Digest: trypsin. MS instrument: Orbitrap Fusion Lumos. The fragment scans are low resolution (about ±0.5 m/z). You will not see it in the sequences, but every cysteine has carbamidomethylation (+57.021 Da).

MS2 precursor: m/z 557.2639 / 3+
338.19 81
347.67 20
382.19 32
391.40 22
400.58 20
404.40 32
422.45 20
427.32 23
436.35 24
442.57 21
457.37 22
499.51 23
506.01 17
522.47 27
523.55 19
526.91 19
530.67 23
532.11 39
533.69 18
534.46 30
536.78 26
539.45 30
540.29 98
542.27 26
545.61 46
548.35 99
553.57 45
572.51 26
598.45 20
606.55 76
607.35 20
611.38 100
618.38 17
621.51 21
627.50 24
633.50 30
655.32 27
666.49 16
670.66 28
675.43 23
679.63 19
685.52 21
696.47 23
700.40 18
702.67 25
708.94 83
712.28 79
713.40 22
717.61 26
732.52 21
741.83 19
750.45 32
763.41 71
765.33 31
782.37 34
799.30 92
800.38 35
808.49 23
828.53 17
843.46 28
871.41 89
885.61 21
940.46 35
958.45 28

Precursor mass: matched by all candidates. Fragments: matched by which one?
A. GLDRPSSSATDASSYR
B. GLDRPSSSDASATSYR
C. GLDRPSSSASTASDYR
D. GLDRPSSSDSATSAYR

Which one? C, GLDRPSSSASTASDYR.

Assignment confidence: 99%
Ions assigned: 611.38 -> y5, 540.29 -> y4, 799.30 -> y7, 871.41 -> b9, 338.19 -> y2, 712.28 -> y6, 750.45 -> y14 2+, 958.45 -> b10, 436.35 -> b9 2+